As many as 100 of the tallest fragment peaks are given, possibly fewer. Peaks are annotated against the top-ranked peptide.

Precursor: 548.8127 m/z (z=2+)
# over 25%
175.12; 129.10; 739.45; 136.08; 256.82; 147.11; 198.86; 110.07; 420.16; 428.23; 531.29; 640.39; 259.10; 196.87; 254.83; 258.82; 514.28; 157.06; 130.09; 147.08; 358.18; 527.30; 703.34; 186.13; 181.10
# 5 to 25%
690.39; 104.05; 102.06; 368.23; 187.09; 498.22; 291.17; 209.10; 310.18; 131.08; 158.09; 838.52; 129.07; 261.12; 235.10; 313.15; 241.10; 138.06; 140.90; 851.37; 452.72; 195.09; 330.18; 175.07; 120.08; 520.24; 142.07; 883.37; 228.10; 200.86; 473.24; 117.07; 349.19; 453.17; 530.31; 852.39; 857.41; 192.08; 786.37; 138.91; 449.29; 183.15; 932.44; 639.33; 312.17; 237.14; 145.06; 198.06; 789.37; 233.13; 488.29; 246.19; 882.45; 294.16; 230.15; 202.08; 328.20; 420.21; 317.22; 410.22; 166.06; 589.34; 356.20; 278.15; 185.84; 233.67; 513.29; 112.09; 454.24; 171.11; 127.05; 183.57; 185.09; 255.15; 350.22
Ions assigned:
| m/z | ion |
|---|---|
| 129.10 | y_1-H2O |
| 739.45 | y_7 |
| 147.11 | y_1 |
| 110.07 | immonium H |
| 428.23 | y_4 |
| 640.39 | y_6 |
| 259.10 | b_3 |
| 130.09 | y_1-NH3 |
| 358.18 | b_4 |
| 527.30 | y_5 |
| 291.17 | y_3 |
| 838.52 | y_8 |
| 241.10 | b_3-H2O |
| 330.18 | a_4 |
| 117.07 | a_2 |
| 449.29 | int(VIVH) |
| 145.06 | b_2 |
| 294.16 | int(VHG) |
| 410.22 | y_4-H2O |
| 127.05 | b_2-H2O |
| 255.15 | y_5-H2O(2+) |
| 350.22 | int(IVH) |
Top hit: GSNVVIVHGSK
Estimated probability: 99%
Modified residues: none | Calculated mass: 1095.6037 Da | Mass error: +6.6 ppm | Matched intensity: 31% | Protein's organism: Candida albicans | Observed mass: 1095.611 Da | Stretches of unproven order: G1-S2, G9-S10

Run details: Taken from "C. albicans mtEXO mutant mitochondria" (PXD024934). The material is from Candida albicans. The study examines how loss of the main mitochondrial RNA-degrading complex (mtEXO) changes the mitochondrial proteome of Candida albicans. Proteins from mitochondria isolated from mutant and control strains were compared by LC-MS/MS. Conditions of this sample: material: isolated mitochondria; extract: FASP trypsin digest. Digested with trypsin. MS instrument: LTQ Orbitrap Elite | fragmentation: HCD.